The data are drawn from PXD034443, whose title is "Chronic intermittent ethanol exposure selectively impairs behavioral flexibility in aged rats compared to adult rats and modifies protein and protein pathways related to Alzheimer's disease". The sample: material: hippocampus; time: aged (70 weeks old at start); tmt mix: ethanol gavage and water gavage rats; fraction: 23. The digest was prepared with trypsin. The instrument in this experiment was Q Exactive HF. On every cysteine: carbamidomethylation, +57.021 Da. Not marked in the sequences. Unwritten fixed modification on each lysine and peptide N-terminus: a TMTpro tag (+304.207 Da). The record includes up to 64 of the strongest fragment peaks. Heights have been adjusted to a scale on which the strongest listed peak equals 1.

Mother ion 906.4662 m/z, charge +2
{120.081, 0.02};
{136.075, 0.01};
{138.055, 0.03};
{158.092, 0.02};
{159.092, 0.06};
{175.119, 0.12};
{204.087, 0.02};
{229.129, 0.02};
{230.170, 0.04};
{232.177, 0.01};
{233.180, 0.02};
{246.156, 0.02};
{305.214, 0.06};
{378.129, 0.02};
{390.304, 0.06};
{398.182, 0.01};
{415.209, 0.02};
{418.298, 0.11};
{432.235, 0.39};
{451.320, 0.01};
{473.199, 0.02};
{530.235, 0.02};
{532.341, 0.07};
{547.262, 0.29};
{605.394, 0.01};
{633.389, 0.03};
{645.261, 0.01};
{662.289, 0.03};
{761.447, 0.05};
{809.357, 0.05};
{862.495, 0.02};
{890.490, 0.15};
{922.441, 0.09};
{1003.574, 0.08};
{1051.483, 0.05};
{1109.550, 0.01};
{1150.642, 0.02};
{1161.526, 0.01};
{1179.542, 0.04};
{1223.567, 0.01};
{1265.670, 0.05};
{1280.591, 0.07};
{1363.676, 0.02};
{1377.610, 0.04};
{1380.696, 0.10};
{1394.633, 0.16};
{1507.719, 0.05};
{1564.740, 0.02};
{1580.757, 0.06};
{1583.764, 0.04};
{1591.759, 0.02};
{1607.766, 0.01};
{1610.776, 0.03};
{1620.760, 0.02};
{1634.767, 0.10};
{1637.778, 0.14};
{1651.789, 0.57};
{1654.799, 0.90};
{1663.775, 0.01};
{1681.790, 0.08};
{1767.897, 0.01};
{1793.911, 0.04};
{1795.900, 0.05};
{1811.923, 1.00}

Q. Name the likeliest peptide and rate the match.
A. LNTQEIFDDWAR - almost certain, 99%

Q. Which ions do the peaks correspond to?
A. 120.081 imm. F; 158.092 y1-NH3; 159.092 imm. W; 175.119 y1; 229.129 y2-NH3; 246.156 y2; 305.214 intact tag; 378.129 internal FDD; 390.304 a1; 415.209 y3-NH3; 418.298 b1; 432.235 y3; 473.199 internal NTQE; 530.235 y4-NH3; 532.341 b2; 547.262 y4; 605.394 a3; 633.389 b3; 645.261 y5-NH3; 662.289 y5; 761.447 b4; 809.357 y6; 862.495 a5; 890.490 b5; 922.441 y7; 1003.574 b6; 1051.483 y8; 1150.642 b7; 1161.526 y9-H2O; 1179.542 y9; 1265.670 b8; 1280.591 y10; 1363.676 b9-NH3; 1377.610 y11-NH3; 1380.696 b9; 1394.633 y11; 1811.923 precursor

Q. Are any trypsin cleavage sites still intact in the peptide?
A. Missed cleavages: none.